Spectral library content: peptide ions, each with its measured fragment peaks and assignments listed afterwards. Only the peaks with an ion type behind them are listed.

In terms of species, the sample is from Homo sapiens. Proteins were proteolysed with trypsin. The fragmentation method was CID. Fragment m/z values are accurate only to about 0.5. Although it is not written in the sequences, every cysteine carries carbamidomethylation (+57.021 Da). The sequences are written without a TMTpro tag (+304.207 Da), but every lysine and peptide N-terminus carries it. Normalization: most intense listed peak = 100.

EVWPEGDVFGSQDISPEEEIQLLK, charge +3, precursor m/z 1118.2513
434.34 9 b1 or y1-NH3
451.34 43 y1
452.32 11 y1 isotope
533.25 25 b2
564.28 34 y2
677.43 23 y3
701.90 10 y9^2
719.39 43 b3
720.24 19 b3 isotope
805.52 27 y4
806.34 15 y4 isotope
875.83 8 b13^2
918.48 12 y5
976.43 15 b15^2
995.97 13 y15^2
1047.71 18 y6
1069.51 13 y16^2
1216.59 39 b8
1217.54 11 b8 isotope
1318.11 11 y21^2
1363.68 22 b9
1364.64 19 b9 isotope
1395.66 100 b22^2
1402.82 33 y9
1403.70 21 y9 isotope
1420.67 12 b10
1489.82 50 y10
1490.79 36 y10 isotope
1863.88 30 b14
1864.98 21 b14 isotope
1950.93 13 b15
1951.94 12 b15 isotope
Certainty: almost certain, 99%

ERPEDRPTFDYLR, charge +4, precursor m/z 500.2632
175.14 9 y1
295.78 15 b2^2
408.73 7 b4^2
434.23 13 b1
451.33 55 y3
452.28 17 y3 isotope
466.23 12 b5^2
516.86 100 b10^3
534.76 10 y8^2
566.26 12 y4
571.22 16 b11^3
573.40 7 b2-NH3
591.77 14 y9^2
608.92 15 b12^3
704.81 20 y11^2
713.36 8 y5
911.46 7 y7
Certainty: almost certain, 99%